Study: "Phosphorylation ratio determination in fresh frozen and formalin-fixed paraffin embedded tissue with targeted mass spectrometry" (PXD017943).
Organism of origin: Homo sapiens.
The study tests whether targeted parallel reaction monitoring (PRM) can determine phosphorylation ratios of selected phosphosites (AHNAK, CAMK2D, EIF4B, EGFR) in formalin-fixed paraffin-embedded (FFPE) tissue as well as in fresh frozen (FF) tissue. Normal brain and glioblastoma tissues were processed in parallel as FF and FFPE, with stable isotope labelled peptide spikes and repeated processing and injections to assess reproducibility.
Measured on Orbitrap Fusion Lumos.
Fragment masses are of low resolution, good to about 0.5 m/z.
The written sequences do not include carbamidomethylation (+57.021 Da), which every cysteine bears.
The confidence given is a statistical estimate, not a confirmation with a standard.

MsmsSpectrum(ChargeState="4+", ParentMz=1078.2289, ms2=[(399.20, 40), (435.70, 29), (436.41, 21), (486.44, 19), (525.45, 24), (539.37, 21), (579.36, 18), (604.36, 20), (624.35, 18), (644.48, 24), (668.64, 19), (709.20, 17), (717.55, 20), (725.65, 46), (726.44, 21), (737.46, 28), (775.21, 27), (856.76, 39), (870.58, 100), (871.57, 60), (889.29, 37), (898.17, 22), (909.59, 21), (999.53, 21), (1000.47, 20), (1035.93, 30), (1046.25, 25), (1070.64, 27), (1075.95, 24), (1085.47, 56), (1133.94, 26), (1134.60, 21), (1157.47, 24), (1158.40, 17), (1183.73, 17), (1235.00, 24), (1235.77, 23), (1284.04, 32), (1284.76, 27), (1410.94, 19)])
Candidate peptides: unknown